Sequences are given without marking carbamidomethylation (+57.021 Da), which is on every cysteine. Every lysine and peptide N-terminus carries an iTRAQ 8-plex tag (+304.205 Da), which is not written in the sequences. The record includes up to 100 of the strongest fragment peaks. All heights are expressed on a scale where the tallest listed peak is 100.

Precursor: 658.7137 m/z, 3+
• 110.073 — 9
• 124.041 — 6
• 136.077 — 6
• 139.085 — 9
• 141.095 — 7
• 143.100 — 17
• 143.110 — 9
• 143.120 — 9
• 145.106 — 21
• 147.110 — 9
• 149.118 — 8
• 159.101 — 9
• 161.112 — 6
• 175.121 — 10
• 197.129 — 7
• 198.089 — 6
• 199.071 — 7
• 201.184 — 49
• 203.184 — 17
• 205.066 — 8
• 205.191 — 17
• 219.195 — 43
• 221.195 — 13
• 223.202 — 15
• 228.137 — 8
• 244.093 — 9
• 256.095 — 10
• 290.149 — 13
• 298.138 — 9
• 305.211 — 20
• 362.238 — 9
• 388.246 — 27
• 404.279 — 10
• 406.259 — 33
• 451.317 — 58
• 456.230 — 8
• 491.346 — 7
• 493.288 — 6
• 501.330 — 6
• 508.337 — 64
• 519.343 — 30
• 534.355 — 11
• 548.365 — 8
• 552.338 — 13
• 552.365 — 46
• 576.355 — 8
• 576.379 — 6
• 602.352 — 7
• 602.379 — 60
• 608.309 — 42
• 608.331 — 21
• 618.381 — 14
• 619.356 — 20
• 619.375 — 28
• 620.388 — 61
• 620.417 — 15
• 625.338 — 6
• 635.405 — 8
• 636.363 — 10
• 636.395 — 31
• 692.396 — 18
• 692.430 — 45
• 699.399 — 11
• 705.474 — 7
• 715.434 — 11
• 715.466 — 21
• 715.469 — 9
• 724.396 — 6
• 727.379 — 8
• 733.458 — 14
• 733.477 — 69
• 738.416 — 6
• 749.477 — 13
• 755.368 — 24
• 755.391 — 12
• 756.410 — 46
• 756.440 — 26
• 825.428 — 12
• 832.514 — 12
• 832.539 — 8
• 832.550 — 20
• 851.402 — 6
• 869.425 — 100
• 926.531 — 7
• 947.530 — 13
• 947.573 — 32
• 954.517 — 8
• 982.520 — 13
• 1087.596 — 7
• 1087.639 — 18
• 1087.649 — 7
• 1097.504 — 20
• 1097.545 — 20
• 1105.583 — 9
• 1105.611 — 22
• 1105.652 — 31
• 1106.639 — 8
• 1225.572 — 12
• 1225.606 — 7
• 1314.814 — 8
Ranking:
1. TLTIVDTGIGM(+15.99)TK	weak, 50%
2. TLTLVDTGIGM(+15.99)TK	weak, 50%
The sequence fits with Ile and with Leu.
Marked peaks, taking the likeliest candidate: 305.211 [cleaved tag], 406.259 [b1], 451.317 [y1], 491.346 [a2], 501.330 [b2-H2O], 519.343 [b2], 534.355 [y2-H2O], 552.365 [y2], 602.379 [b3-H2O], 620.388 [b3], 635.405 [y3-CH4SO], 699.399 [y3], 715.466 [b4-H2O], 733.477 [b4], 738.416 [y4-H2O], 756.410 [y4], 832.550 [b5], 926.531 [y6], 947.573 [b6], 1087.639 [b8-H2O], 1105.652 [b8]

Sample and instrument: The origin of the sample is Felis catus. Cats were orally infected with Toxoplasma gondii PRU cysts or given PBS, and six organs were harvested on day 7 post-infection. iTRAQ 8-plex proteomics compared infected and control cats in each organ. Sample details: time: 7 days post-infection. The digest was prepared with trypsin. Note that the instrument was TripleTOF 5600.